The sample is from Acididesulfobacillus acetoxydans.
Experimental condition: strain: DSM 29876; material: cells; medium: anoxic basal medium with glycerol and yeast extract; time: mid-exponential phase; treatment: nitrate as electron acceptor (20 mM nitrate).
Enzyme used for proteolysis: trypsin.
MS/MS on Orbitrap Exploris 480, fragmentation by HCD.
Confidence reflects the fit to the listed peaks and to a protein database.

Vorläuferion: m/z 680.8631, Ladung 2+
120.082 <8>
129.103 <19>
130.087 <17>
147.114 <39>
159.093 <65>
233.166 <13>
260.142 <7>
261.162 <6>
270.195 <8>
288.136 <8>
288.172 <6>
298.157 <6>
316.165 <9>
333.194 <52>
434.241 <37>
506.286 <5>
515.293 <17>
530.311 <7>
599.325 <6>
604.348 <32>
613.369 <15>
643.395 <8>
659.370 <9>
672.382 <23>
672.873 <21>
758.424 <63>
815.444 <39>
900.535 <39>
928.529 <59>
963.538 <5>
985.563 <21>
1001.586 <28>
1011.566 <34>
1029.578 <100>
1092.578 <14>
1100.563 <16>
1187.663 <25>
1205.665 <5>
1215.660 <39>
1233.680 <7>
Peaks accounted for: 120.082 Imm-F, 233.166 a2, 261.162 b2, 613.369 y5, 1100.563 y10
Best hit: IFGSDIDPEVLR
Estimated confidence: toss-up, 60%
Runners-up: n/a
Neutral mass: 1359.712 Da
Apparently also in the isolation window: RLPYLDGITWK (2+, m/z 681.39): 147.114 y1, 270.195 b2, 333.194 y2, 434.241 y3, 530.311 b4, 604.348 y5, 643.395 b5, 758.424 b6, 815.444 b7, 928.529 b8, 1029.578 b9, 1092.578 y9, 1215.660 b10